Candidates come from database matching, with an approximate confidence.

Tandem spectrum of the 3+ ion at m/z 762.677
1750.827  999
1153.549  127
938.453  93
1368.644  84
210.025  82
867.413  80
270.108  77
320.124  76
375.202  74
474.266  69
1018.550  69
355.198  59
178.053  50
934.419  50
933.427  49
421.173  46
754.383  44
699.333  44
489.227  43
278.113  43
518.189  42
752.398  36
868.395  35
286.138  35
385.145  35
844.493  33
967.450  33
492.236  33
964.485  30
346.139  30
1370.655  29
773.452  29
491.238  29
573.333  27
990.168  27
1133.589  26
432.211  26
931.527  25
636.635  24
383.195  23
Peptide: GDFTDPGDISQSQADEANYKK - 90%
Intensity explained: 63%; Cleavages seen: 8 of 20; From protein: Type IX secretion system protein PorV domain-containing protein (SAMN05444388_101379, A0A1M5GEL9); Neutral mass: 2285.009 Da; Termini: one end was not made by the enzyme; Residues whose order the peaks leave open: G1-F3, P6-I9, S10-Q11, S12-Q13, E16-K21
Peak identities:
- y16, 1750.827
- y10, 1153.549
- y8, 938.453
- y12, 1368.644
- y7, 867.413
- int(DPG), 270.108
- b3, 320.124
- y17++, 933.427
- b4, 421.173
- int(NY), 278.113
- b5-H2O, 518.189
- y6, 752.398
- int(GDI), 286.138
- int(PGDI), 383.195

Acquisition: Source organism: Flavobacterium johnsoniae. Experimental condition: strain: CJ1827 (streptomycin-resistant derivative of ATCC 17061); material: cell lysate; medium: Casitone Yeast Extract (CYE); extract: anti-GFP co-immunoprecipitation after DSSO cross-linking. For digestion, trypsin was used. Data acquired on Q Exactive Plus. The peak lists were processed by MaxQuant, which moves fragments of known charge to their 1+ m/z.